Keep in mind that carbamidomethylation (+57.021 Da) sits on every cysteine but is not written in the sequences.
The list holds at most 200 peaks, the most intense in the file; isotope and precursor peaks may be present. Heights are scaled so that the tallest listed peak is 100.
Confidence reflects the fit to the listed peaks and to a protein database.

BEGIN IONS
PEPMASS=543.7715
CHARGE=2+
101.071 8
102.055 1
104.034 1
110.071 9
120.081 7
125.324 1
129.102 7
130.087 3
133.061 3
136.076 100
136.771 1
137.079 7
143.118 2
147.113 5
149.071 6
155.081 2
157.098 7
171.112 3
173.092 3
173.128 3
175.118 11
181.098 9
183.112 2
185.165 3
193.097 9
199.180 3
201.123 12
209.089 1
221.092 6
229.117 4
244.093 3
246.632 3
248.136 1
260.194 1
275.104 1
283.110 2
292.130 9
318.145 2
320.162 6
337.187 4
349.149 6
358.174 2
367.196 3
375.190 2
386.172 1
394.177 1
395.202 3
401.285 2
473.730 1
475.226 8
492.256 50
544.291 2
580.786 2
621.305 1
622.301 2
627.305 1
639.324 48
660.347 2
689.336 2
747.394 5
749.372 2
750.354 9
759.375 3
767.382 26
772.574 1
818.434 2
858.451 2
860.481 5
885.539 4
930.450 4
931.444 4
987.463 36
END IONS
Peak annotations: 175.118 [y1 +R], 395.202 [y3 +GY], 492.256 [y4 +P], 246.632 [y4++], 639.324 [y5 +F], 767.382 [y6 +Q], 930.450 [y7 +Y], 987.463 [y8 +G], 157.098 [b2 +VG], 320.162 [b3 +Y], 749.372 [b7], 475.226 [y4-NH3], 622.301 [y5-NH3], 750.354 [y6-NH3], 129.102 [a2], 155.081 [int PG], 193.097 [int GY-CO], 221.092 [int GY], 292.130 [int YQ], 318.145 [int PGY], 349.149 [int GYQ], 101.071 [immonium Q], 120.081 [immonium F], 136.076 [immonium Y], 137.079 [immonium Y 13C]
Match: VGYQFPGYR
How sure: 99%
Modified residues: none
Error: -0.9 ppm
Matched intensity: 73%
Cleavages seen: 8 of 8
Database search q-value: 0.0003
Specificity: one end was not made by the enzyme
Residues whose order the peaks leave open: none

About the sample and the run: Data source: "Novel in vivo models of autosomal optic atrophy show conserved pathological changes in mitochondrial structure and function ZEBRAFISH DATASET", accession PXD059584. Source species: Danio rerio. 25 larval heads lysed in LYSE buffer with beads and sonication; iST kit (PreOmics) digestion; C18 nano-LC (Ultimate 3000 RSLCnano) on Q Exactive, HCD; MaxQuant label-free quantification. The sample: material: larval heads. Proteolysis: trypsin. Acquired on Q Exactive. Multiply charged fragments may be listed at their singly charged m/z, since the data were charge-deconvoluted.